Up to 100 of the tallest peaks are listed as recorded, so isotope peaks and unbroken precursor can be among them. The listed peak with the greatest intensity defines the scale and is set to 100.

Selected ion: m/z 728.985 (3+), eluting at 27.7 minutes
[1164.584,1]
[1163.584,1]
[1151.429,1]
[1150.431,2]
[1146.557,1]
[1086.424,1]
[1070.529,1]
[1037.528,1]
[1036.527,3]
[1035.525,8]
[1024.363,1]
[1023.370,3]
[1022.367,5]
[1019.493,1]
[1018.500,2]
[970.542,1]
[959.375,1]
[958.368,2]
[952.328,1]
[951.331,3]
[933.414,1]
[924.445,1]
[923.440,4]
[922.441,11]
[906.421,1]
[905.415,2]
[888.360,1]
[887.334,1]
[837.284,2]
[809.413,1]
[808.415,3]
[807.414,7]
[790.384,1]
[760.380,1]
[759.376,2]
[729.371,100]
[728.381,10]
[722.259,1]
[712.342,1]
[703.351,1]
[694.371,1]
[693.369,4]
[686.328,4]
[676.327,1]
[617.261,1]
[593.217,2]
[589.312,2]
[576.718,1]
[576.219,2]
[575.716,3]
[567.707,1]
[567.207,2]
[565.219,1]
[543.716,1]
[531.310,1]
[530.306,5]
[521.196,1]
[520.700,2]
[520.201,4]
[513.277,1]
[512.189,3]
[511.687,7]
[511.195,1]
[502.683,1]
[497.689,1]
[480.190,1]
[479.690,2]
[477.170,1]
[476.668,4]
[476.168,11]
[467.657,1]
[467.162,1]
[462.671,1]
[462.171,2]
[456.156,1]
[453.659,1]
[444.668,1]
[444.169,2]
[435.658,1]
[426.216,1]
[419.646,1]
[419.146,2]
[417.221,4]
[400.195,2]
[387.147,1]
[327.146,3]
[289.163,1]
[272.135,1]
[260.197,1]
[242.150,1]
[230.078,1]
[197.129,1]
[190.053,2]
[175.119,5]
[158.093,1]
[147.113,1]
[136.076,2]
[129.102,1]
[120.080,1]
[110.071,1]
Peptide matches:
- [+42.0106]-M[+15.9949]EHHEDNAQLDNYLQNR (0.99)
Molecular formula: C89H133N29O34S
Explained intensity: 49%
Bonds covered: 15 of 16
Protein match: 205 kDa microtubule-associated protein (Map205, P23226)
Organism: Drosophila melanogaster
Residues the ladder does not order: E2-H3
Fragment ions:
y1	175.12
y2	289.16
y3	417.22
y4	530.31
y5	693.37
y6	807.41
y7	922.44
y8	1035.53
y9	1163.58
b1	190.05
b3	456.16
b4	593.22
b5	722.26
b6	837.28
b6^2	419.15
b7	951.33
b7^2	476.17
b8	1022.37
b8^2	511.69
b9	1150.43
b9^2	575.72
y1-NH3	158.09
y2-NH3	272.14
y3-NH3	400.20
y4-NH3	513.28
y6-NH3	790.38
y7-NH3	905.42
y8-NH3	1018.50
y9-NH3	1146.56
b7-CH4SO	887.33
b7-H2O^2	467.16
b7-NH3^2	467.66
b8-CH4SO	958.37
b8-H2O^2	502.68
b9-CH4SO	1086.42
b9-NH3^2	567.21
a4	565.22
internal DN	230.08
internal QL	242.15
imm. H	110.07
imm. Y	136.08
b6^2 iso1	419.65
b7^2 iso1	476.67
b7^2 iso2	477.17
b8^2 iso1	512.19
y4 iso1	531.31
b9-NH3^2 iso1	567.71
b9^2 iso1	576.22
b9^2 iso2	576.72
y5 iso1	694.37
y6 iso1	808.42
y6 iso2	809.41
y7-NH3 iso1	906.42
y7 iso1	923.44
y7 iso2	924.45
b7 iso1	952.33
b8-CH4SO iso1	959.38
b8 iso1	1023.37
y8 iso1	1036.53
y8 iso2	1037.53
b9 iso1	1151.43
y9 iso1	1164.58

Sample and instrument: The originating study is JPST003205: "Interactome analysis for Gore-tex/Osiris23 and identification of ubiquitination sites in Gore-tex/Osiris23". Sample source (organism): Drosophila melanogaster. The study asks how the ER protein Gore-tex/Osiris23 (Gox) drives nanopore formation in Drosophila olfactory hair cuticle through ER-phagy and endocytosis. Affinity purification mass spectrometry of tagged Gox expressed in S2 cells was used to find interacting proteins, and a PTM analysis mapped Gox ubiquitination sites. Sample conditions: strain: Schneider 2 (S2) cells; material: cultured cells; medium: Sf-900II serum-free medium. Enzyme used for proteolysis: trypsin.